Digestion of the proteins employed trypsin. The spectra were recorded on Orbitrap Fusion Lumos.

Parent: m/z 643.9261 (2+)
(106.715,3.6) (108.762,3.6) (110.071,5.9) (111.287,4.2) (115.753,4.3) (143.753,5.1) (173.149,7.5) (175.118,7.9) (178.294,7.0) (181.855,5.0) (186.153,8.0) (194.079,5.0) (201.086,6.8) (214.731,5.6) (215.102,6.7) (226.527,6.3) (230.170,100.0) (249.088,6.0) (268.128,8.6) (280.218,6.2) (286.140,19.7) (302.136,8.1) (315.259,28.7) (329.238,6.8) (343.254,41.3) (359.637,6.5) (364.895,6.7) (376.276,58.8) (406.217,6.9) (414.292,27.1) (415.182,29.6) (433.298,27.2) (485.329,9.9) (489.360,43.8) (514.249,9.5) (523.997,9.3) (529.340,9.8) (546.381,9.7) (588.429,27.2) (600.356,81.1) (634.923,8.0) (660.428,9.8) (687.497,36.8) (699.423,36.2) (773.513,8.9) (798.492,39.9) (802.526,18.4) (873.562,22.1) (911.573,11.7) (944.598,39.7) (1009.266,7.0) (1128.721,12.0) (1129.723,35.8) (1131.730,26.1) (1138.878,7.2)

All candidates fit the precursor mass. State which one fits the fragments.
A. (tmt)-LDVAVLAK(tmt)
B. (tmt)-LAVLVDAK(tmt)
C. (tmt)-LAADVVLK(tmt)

C, (tmt)-LAADVVLK(tmt). Totals of matched b and y ions: 4 for A, 6 for B and 14 for C.

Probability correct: 99%
Annotation:
m/z 215.102: internal DV
m/z 230.170: intact tag
m/z 286.140: internal ADV
m/z 315.259: a1
m/z 343.254: b1
m/z 376.276: y1
m/z 414.292: b2
m/z 485.329: b3
m/z 489.360: y2
m/z 588.429: y3
m/z 600.356: b4
m/z 634.923: p-H2O^2+
m/z 687.497: y4
m/z 699.423: b5
m/z 798.492: b6
m/z 802.526: y5
m/z 873.562: y6
m/z 911.573: b7
m/z 944.598: y7